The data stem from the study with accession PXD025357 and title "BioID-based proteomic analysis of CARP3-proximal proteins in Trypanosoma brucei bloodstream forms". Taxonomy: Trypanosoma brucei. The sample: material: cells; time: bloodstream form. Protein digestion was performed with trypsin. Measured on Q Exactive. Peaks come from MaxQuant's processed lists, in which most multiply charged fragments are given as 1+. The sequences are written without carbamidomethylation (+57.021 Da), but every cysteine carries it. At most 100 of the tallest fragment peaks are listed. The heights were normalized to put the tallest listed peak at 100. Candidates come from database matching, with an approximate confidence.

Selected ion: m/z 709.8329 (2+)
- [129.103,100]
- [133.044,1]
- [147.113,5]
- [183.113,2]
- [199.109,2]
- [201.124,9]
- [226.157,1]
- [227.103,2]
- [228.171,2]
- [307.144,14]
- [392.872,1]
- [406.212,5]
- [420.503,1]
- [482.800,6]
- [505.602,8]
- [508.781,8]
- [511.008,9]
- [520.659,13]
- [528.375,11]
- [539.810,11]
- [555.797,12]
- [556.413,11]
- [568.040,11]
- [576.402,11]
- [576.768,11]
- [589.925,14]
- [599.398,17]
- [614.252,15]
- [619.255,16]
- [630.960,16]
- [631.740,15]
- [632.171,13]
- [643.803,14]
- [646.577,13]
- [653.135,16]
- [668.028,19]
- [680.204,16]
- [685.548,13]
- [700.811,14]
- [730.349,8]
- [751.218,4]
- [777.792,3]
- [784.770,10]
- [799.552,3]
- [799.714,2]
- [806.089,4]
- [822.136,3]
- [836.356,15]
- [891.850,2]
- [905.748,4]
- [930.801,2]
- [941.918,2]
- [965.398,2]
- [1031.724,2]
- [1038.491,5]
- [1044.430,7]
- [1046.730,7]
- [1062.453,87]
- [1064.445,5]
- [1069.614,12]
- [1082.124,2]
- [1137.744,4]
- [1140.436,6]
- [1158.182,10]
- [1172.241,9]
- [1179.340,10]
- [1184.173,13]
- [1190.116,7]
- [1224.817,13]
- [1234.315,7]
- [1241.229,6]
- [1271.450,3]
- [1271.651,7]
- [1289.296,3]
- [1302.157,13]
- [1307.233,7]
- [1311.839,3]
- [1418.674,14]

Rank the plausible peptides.
EVKPESGGNDVCK 0.99

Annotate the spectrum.
129.103 -> y1-H2O, 1062.453 -> y10, 836.356 -> y8, 307.144 -> y2, 201.124 -> a2, 406.212 -> y3, 147.113 -> y1, 965.398 -> y9, 133.044 -> C(cam) immonium

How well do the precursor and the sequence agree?
The theoretical value, m/z 709.8326, yields a relative error of +0.4 ppm.

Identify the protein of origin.
65 kDa invariant surface glycoprotein (10C8.460, Q587F0), residues 231 to 243.

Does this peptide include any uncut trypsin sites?
No.

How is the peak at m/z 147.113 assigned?
Assignment for m/z 147.113: y1, i.e. the last residue (K), charge 1+.